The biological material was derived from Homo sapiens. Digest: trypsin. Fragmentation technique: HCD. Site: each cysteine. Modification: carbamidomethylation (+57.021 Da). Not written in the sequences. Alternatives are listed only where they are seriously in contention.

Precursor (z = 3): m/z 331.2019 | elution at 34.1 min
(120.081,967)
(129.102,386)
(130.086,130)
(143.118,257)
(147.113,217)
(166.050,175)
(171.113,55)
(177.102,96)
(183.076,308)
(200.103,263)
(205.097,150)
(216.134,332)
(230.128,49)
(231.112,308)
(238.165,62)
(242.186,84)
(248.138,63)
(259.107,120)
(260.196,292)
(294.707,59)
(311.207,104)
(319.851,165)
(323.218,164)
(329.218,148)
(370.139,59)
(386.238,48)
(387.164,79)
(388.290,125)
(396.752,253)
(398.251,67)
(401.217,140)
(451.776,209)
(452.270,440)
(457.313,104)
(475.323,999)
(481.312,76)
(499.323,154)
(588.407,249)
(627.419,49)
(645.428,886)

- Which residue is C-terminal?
  The residue is lysine (K).

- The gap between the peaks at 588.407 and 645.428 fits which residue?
  The peaks are 57.021 apart, matching glycine (G) with residue mass 57.021.

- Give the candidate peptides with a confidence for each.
  AQFGISKLK, probability 99%

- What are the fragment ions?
  120.081: imm F, 129.102: y1-18, 130.086: y1-17, 143.118: internal GI-28, 147.113: y1, 171.113: internal GI, 177.102: internal FG-28, 183.076: b2-17, 200.103: b2, 205.097: internal FG, 216.134: internal SK, 238.165: y4^2, 242.186: y2-18, 260.196: y2, 294.707: y5^2, 311.207: internal ISK-18, 323.218: y6^2, 329.218: internal ISK, 386.238: internal GISK, 387.164: b4-17, 388.290: y3, 396.752: y7^2, 451.776: y8-18^2, 452.270: y8-17^2, 457.313: y4-18, 475.323: y4, 588.407: y5, 627.419: y6-18, 645.428: y6

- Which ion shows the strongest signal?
  m/z 475.323 corresponds to y4, i.e. the last 4 residues (SKLK), charge 1+.

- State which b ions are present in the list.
  b2.